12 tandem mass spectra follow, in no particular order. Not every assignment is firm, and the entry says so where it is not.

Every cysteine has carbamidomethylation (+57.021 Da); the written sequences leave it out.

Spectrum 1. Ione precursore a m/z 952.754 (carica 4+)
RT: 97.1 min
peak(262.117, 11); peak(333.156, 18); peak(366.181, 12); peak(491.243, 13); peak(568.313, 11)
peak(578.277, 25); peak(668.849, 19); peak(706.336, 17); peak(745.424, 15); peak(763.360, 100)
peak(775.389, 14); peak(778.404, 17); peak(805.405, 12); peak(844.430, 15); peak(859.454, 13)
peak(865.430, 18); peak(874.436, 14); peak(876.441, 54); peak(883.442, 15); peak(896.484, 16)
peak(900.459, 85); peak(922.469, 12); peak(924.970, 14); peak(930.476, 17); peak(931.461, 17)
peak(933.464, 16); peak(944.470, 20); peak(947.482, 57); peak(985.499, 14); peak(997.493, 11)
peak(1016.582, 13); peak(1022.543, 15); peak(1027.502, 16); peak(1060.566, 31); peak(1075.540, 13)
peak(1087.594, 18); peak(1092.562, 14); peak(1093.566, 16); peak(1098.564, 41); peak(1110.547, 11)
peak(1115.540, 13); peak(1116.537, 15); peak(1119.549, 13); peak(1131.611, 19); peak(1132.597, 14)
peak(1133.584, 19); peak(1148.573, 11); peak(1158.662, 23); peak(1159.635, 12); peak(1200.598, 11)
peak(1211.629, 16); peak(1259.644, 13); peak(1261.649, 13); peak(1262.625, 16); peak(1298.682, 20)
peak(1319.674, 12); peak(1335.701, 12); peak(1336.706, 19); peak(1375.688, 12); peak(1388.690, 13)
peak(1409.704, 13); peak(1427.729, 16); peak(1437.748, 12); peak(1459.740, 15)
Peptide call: NFAKPSPSAPPPASSLQSPLNFLAEQALALGQSSQEK (90%)
Molecular formula: C169H267N45O55
Monoisotopic mass: 3806.9479 Da
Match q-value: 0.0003
From protein: Ubinuclein-1 (UBN1, Q9NPG3)
Peaks accounted for:
ion	m/z
b2	262.117
b3	333.156
y4	491.243
y5	578.277
y6	706.336
y7	763.360
b16(2+)	775.389
y15-NH3(2+)	778.404
b18-NH3(2+)	874.436
y8	876.441
b9-NH3	883.442
b9	900.459
b19-H2O(2+)	922.469
b19(2+)	931.461
y9	947.482
b10	997.493
y19(2+)	1022.543
y10	1060.566
y11	1131.611
y12	1259.644
y13	1388.690
y14	1459.740

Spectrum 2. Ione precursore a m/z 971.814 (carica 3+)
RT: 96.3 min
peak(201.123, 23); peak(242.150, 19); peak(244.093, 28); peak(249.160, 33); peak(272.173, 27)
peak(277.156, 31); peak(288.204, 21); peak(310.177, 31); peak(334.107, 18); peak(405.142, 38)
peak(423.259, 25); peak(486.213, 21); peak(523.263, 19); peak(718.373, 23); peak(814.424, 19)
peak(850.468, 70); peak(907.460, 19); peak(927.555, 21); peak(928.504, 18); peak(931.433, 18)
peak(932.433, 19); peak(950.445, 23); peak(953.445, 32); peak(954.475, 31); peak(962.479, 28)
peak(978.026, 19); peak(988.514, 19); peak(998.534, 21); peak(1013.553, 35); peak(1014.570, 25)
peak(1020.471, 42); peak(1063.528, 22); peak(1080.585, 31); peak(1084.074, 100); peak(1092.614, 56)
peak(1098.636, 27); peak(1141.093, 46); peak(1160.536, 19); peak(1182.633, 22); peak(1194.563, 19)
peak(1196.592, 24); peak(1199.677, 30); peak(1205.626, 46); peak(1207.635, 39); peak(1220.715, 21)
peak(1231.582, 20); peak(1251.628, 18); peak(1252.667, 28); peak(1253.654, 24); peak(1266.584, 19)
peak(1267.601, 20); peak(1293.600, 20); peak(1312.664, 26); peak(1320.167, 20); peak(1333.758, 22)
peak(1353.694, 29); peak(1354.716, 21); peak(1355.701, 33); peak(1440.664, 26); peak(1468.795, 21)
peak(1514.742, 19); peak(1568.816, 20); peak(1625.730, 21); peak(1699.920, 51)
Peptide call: ASMDVENPDYSEEILKGELAWIIYK (90%)
Molecular formula: C132H201N29O43S
Monoisotopic mass: 2912.4154 Da
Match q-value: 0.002
From protein: U3 small nucleolar RNA-associated protein 6 homolog (UTP6, Q9NYH9)
Peaks accounted for:
ion	m/z
y2	310.177
internal SMD	334.107
b4	405.142
y3	423.259
y16(2+)	978.026
y18(2+)	1084.074
y9	1092.614
y19(2+)	1141.093
y20-H2O(2+)	1196.592
y20(2+)	1205.626
y10	1220.715
b23-H2O(2+)	1293.600
y22(2+)	1312.664

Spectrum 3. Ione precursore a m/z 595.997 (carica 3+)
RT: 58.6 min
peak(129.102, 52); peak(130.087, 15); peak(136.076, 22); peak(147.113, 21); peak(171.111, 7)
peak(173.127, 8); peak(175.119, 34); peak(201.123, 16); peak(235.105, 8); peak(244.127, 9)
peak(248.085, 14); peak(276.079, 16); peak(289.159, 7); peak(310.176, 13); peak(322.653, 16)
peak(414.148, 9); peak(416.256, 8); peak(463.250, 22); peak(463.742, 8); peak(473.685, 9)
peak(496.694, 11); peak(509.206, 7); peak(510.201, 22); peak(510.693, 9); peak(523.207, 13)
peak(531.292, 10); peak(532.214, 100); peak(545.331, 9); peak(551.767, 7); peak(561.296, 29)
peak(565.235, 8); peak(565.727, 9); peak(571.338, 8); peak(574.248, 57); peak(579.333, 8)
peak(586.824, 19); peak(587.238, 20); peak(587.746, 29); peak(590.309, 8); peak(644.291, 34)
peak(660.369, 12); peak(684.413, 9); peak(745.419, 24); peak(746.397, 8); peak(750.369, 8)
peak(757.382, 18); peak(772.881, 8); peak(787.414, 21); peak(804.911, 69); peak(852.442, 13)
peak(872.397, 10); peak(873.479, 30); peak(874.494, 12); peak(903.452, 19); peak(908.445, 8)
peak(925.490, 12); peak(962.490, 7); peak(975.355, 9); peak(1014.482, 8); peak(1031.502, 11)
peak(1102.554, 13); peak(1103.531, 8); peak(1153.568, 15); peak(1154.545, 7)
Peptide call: KLESILAQDQDLKER (90%)
Molecular formula: C76H132N22O27
Monoisotopic mass: 1784.9632 Da
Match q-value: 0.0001
From protein: Probable ATP-dependent RNA helicase DDX10 (DDX10, Q13206)
Peaks accounted for:
ion	m/z
y1	175.119
y4	545.331
y9(2+)	551.767
b5	571.338
p-NH3(3+)	590.309
y5	660.369
b6	684.413
y13(2+)	772.881
y7	903.452
y8-NH3	1014.482
y8	1031.502
y9	1102.554

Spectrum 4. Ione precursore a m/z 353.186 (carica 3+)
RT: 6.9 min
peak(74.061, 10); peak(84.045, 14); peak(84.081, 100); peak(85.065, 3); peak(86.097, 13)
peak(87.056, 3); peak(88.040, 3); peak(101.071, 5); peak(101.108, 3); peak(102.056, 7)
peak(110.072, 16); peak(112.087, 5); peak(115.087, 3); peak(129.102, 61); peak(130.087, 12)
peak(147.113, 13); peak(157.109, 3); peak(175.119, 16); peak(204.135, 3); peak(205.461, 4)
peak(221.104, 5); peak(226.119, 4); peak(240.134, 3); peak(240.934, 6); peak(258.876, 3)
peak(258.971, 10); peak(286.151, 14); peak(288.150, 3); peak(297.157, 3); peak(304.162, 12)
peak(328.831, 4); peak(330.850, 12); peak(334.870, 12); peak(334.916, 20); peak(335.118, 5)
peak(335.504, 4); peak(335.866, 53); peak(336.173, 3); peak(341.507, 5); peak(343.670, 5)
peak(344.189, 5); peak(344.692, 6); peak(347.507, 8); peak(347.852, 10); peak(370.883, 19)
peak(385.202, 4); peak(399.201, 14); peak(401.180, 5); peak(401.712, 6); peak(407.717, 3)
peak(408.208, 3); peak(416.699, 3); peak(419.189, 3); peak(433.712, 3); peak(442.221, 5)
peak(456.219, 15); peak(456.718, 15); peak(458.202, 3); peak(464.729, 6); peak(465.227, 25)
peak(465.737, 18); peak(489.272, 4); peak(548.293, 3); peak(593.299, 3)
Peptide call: REERPENK (80%) / something else (20%)
Peaks accounted for:
ion	m/z
y1(2+)	74.061
immonium E-H2O	84.045
immonium K-NH3	84.081
immonium N	87.056
immonium K	101.108
immonium E	102.056
immonium R-NH3	112.087
y1-H2O	129.102
y1-NH3	130.087
y1	147.113
b2	286.151
p-NH3(3+)	347.507
b6(2+)	399.201
y7-H2O(2+)	442.221
b7(2+)	456.219
b7(2+)+i	456.718

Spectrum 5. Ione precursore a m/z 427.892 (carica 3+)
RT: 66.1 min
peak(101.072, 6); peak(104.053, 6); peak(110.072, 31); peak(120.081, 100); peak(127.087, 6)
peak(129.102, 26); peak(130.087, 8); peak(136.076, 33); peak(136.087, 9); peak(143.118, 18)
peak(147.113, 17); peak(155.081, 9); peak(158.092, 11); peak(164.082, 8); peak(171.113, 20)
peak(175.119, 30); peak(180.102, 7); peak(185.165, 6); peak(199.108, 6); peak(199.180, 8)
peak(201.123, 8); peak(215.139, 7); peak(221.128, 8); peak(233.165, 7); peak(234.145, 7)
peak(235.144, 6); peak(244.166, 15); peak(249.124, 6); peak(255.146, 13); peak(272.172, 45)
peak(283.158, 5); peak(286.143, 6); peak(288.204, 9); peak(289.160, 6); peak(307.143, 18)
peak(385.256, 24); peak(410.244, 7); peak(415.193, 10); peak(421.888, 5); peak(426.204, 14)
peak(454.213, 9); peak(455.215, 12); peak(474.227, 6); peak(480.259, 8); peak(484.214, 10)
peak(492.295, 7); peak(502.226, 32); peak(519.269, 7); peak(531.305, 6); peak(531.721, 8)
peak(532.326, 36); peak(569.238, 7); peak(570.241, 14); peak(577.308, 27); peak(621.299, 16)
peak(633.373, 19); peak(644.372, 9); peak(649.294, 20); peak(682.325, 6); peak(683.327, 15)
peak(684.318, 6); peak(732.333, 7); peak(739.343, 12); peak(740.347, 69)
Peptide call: REESFTFIPR (99%)
Molecular formula: C58H88N16O17
Monoisotopic mass: 1280.6513 Da
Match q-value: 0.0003
From protein: Guanylate cyclase soluble subunit alpha-2 (GUCY1A2, P33402)
Peaks accounted for:
ion	m/z
immonium F	120.081
y1-NH3	158.092
y1	175.119
y2-NH3	255.146
y2	272.172
y3	385.256
b3	415.193
p-H2O(3+)	421.888
b4-H2O	484.214
b4	502.226
y4	532.326
a5	621.299
y5	633.373
b5	649.294
b6-H2O	732.333

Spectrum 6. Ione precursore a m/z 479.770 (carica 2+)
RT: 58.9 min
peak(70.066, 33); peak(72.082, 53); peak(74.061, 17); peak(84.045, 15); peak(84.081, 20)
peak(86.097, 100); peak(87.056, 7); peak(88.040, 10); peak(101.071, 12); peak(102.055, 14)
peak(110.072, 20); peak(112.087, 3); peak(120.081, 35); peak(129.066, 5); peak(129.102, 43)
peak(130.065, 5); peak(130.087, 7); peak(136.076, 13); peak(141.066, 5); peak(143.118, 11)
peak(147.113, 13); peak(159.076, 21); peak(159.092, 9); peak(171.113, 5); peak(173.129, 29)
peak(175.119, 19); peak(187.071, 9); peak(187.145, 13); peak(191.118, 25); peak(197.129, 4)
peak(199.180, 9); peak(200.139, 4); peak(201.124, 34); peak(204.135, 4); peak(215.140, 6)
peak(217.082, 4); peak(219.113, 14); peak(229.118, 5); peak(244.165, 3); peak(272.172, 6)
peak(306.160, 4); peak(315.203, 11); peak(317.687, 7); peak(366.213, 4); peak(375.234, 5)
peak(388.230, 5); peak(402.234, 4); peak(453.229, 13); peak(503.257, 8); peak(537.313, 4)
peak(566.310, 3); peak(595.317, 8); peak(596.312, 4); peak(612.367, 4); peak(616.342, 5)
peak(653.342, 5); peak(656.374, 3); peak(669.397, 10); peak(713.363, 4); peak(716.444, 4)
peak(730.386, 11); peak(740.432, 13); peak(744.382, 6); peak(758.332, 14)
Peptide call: AFAGPLSPAK (99%)
Molecular formula: C45H71N11O12
Monoisotopic mass: 957.5284 Da
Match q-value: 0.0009
From protein: Ankyrin repeat and LEM domain-containing protein 2 (ANKLE2, Q86XL3)
Peaks accounted for:
ion	m/z
immonium P	70.066
immonium K-NH3	84.081
immonium L/I	86.097
immonium F	120.081
y1-H2O	129.102
y1-NH3	130.087
y1	147.113
a2	191.118
y2-H2O	200.139
y2-NH3	201.124
b2	219.113
y3	315.203
y4	402.234
y6	612.367
y7	669.397
y8	740.432

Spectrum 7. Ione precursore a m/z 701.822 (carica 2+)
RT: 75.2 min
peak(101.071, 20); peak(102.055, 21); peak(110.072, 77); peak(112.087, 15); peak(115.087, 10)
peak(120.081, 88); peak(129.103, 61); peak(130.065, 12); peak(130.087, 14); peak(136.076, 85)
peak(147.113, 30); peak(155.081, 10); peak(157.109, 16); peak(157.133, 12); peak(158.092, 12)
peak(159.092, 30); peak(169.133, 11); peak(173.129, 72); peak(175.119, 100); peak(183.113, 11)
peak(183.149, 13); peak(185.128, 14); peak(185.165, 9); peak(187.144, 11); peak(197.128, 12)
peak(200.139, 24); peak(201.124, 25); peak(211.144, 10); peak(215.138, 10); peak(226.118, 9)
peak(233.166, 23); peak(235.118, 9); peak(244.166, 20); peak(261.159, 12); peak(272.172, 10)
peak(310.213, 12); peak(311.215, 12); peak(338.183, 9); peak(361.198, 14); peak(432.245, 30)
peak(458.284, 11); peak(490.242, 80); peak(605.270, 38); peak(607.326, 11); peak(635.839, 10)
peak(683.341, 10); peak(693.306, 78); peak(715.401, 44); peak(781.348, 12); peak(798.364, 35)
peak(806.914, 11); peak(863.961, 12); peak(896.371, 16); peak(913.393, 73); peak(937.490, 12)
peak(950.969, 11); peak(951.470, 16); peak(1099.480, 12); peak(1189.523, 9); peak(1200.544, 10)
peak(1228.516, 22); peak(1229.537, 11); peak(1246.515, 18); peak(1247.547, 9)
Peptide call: RGPWWDDWER (99%)
Molecular formula: C65H83N19O17
Monoisotopic mass: 1401.6214 Da
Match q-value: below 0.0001
From protein: YLP motif-containing protein 1 (YLPM1, P49750)
Peaks accounted for:
ion	m/z
immonium E	102.055
immonium R-NH3	112.087
y1-H2O	157.109
y1-NH3	158.092
immonium W	159.092
y1	175.119
y3	490.242
y4	605.270
b5	683.341
p-NH3(2+)	693.306
b6-NH3	781.348
b6	798.364
b7-NH3	896.371
b7	913.393
b8	1099.480
y8	1189.523
b9	1228.516
y9	1246.515

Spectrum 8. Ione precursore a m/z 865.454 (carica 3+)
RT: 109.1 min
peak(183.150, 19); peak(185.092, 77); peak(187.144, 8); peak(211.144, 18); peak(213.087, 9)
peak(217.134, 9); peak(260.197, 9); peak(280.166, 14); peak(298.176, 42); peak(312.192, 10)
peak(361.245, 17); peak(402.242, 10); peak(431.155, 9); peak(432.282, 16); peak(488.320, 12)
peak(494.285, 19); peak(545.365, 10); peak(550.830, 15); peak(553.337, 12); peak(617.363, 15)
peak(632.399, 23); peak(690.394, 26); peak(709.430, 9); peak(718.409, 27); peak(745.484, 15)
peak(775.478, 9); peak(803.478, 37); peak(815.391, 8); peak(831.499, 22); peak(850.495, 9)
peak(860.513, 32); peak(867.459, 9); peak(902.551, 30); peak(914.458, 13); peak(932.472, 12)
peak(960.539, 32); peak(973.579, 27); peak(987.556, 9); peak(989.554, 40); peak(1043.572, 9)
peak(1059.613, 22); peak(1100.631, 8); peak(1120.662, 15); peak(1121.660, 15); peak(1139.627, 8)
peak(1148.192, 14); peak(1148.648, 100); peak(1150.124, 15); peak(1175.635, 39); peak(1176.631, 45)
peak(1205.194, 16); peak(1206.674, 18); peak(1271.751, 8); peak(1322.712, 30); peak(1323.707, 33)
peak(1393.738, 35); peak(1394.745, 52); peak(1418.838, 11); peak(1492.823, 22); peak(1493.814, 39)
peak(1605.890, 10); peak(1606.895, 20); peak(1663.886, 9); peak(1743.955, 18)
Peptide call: LTVEGADFVPDPFFVELTESLLR (90%)
Molecular formula: C121H184N26O37
Monoisotopic mass: 2593.3316 Da
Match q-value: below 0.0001
From protein: tRNA (32-2'-O)-methyltransferase regulator THADA (THADA, Q6YHU6)
Peaks accounted for:
ion	m/z
a2	187.144
y4	488.320
y5	617.363
y6	718.409
b8-H2O	815.391
y7	831.499
b9-H2O	914.458
b9	932.472
y8	960.539
y9	1059.613
y10	1206.674
y15-H2O	1743.955

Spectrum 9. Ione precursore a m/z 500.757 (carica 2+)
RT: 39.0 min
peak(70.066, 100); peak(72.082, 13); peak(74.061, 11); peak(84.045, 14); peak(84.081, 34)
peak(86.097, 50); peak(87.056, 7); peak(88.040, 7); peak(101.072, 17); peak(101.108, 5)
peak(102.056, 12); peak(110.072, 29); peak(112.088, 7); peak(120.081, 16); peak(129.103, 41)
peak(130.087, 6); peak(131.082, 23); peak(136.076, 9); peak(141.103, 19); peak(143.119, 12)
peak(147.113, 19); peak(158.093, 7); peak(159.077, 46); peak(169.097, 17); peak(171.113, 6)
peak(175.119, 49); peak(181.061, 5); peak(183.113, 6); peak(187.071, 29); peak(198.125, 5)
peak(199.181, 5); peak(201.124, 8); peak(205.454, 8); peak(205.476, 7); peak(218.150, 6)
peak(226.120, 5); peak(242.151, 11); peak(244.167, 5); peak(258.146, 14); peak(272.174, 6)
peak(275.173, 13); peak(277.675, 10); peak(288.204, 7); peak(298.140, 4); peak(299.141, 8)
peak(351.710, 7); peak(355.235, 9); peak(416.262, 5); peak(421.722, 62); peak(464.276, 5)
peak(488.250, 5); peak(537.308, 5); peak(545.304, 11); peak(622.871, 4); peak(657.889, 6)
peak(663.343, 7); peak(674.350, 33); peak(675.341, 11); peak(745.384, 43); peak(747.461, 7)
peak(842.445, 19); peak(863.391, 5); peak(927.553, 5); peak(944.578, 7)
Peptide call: SAPAEEQLR (99%)
Molecular formula: C41H69N13O16
Monoisotopic mass: 999.4985 Da
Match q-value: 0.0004
From protein: PIN2/TERF1-interacting telomerase inhibitor 1 (PINX1, Q96BK5)
Peaks accounted for:
ion	m/z
immonium P	70.066
immonium E-H2O	84.045
immonium L/I	86.097
immonium Q	101.072
immonium E	102.056
immonium R-NH3	112.088
a2	131.082
internal AP-CO	141.103
y1-NH3	158.093
b2	159.077
internal AP	169.097
y1	175.119
internal QL	242.151
y2	288.204
internal PAE	298.140
y3	416.262
y7(2+)	421.722
y4	545.304
y5	674.350
y6	745.384
y7	842.445

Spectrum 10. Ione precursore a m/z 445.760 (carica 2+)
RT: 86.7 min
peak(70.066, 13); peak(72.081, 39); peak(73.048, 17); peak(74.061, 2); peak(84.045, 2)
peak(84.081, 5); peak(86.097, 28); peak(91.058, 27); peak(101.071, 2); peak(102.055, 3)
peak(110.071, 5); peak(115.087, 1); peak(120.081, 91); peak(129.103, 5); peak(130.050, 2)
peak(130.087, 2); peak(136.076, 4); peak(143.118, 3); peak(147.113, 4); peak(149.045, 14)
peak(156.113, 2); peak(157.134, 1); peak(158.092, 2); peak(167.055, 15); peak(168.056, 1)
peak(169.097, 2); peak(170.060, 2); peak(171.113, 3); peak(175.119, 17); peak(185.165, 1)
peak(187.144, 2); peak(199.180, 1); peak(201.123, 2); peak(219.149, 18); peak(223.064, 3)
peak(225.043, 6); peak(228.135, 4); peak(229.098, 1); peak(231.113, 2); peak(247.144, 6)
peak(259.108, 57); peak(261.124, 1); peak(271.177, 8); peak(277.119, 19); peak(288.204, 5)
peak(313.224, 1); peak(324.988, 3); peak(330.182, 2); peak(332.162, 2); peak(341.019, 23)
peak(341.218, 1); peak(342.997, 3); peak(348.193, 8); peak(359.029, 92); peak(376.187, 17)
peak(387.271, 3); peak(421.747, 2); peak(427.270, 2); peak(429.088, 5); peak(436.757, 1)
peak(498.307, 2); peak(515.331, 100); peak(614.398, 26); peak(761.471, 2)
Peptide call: (ac)-SFVAGVIR (99%)
Molecular formula: C41H67N11O11
Monoisotopic mass: 889.5022 Da
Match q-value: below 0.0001
From protein: DNA mismatch repair protein Mlh1 (MLH1, P40692)
Peaks accounted for:
ion	m/z
immonium V	72.081
immonium L/I	86.097
a1	102.055
immonium F	120.081
b1	130.050
internal VA-CO	143.118
y1-NH3	158.092
internal VA	171.113
y1	175.119
internal FV-CO	219.149
internal VAG	228.135
internal FV	247.144
b2-H2O	259.108
y2-NH3	271.177
b2	277.119
y2	288.204
internal AGVI	341.218
a3	348.193
b3	376.187
y3	387.271
y4-NH3	427.270
p-H2O(2+)	436.757
y5-NH3	498.307
y5	515.331
y6	614.398
y7	761.471

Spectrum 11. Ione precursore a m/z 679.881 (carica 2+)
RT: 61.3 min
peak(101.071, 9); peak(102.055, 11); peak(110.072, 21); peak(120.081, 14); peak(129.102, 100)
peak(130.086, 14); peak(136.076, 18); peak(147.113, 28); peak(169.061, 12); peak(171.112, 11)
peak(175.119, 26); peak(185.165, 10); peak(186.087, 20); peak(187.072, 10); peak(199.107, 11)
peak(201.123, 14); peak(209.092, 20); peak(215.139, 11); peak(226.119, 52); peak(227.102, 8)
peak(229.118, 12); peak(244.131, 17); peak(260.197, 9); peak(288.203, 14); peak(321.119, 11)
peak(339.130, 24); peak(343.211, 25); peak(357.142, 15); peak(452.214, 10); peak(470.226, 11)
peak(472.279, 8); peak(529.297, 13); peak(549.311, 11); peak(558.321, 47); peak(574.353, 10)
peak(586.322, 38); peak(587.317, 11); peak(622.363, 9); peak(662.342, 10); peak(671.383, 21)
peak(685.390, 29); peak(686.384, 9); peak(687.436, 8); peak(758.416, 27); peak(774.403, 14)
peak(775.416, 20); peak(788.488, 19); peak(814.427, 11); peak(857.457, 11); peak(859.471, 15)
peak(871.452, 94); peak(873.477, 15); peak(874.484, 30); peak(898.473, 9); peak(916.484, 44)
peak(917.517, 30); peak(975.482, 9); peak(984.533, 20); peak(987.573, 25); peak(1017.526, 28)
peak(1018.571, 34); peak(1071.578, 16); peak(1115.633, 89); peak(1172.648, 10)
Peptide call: DKPTETLLNTVK (99%)
Molecular formula: C59H103N15O21
Monoisotopic mass: 1357.7453 Da
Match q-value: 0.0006
From protein: Spermatid perinuclear RNA-binding protein (STRBP, Q96SI9)
Peaks accounted for:
ion	m/z
immonium E	102.055
y1-H2O	129.102
y1-NH3	130.086
y1	147.113
b2-H2O	226.119
b2-NH3	227.102
b2	244.131
y10-H2O(2+)	549.311
y10(2+)	558.321
y5	574.353
y11(2+)	622.363
y6	687.436
y7	788.488
b8	898.473
y8	917.517
y9	1018.571
y10	1115.633

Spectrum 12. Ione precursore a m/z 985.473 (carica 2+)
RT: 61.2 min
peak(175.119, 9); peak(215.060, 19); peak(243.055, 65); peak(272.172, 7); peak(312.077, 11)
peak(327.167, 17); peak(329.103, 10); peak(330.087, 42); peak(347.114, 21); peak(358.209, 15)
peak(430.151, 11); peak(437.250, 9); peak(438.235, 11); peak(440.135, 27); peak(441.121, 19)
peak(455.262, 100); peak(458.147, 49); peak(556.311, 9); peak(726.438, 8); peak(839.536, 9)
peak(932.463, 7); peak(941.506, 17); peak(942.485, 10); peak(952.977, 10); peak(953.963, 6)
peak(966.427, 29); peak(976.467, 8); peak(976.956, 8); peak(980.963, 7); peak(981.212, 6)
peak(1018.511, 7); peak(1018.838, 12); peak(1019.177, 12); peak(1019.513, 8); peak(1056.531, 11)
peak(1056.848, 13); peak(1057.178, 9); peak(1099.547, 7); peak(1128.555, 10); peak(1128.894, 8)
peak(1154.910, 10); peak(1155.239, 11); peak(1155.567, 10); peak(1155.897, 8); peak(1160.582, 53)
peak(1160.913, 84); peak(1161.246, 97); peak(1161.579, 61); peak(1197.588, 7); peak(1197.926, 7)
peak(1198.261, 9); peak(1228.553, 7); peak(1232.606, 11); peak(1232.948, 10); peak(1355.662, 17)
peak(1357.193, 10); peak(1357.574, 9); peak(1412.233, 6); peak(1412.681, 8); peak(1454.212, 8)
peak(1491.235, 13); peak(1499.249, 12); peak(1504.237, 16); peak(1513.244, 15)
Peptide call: ILEAWEANDHTQAAGGMR (60%) / something else (40%)
Peaks accounted for:
ion	m/z
y1	175.119
p-H2O(2+)	976.467
p-NH3(2+)	976.956
y12	1228.553
y13	1357.574

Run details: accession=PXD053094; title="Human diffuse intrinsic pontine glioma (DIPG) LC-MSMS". The biological material was derived from Homo sapiens. Whole-cell lysates of DIPG cells immunoprecipitated with anti-Flag affinity gel, eluates run on SDS-PAGE, Coomassie-stained bands excised, in-gel digested and analysed by LC-MS/MS on a Q Exactive HF; database search against human UniProt at 1% FDR. Sample conditions: material: anti-Flag immunoprecipitate from whole-cell lysate; extract: Flag affinity pull-down, SDS-PAGE gel bands. Proteins were digested with trypsin. Tandem mass spectra were obtained on Q Exactive HF by means of HCD fragmentation.